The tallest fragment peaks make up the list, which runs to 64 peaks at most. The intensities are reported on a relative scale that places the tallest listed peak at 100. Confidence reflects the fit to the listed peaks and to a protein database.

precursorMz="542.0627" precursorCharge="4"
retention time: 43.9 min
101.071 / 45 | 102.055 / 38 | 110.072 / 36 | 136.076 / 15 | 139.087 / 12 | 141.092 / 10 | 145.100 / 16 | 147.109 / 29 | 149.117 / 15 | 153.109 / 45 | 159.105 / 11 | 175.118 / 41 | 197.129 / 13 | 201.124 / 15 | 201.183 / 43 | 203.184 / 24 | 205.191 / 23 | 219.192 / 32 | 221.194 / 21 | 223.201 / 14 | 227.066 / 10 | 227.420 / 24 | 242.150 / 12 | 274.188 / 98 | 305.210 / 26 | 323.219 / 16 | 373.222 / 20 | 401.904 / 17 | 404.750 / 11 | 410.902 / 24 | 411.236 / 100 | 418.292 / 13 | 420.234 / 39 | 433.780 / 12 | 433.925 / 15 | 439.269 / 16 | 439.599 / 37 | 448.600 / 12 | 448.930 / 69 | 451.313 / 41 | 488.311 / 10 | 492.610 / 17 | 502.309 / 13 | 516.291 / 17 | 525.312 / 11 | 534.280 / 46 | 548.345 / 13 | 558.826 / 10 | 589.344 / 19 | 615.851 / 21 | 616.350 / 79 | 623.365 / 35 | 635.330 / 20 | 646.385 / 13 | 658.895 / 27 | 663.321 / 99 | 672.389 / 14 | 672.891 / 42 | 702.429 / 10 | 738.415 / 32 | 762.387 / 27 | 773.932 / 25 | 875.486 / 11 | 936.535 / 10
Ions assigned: b3 663.32 | y2 274.19 | b2 534.28 | immonium Q 101.07 | y1 175.12 | b1 420.23 | immonium E 102.06 | b4 762.39 | cleaved tag 305.21 | a3 635.33 | y7++ 589.34 | b5 875.49 | y6++ 525.31 | y5 936.54 | y9++ 702.43
Rank 1: (+304.21)-DNEVLLQIDK(+304.21)DVR
Probability: 99%
Modifications: an iTRAQ 8-plex tag on the N-terminus and an iTRAQ 8-plex tag on K10
Chemical formula: C80[13C]14H161N25[15N]2O30
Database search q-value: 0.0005
From protein: TBC1 domain family member 13 (TBC1D13, A0A8C2SKU5)
Residues: 116-128
Organism: Capra hircus
Residues whose order the peaks leave open: D9-D11

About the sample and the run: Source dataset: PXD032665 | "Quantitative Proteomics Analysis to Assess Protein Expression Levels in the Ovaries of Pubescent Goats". The sample material stems from Capra hircus. Sample details: strain: Anhui white goat; material: ovary; itraq mix: prepubertal and pubertal ovaries. Cleaved with trypsin. The peptides were measured on Q Exactive HF.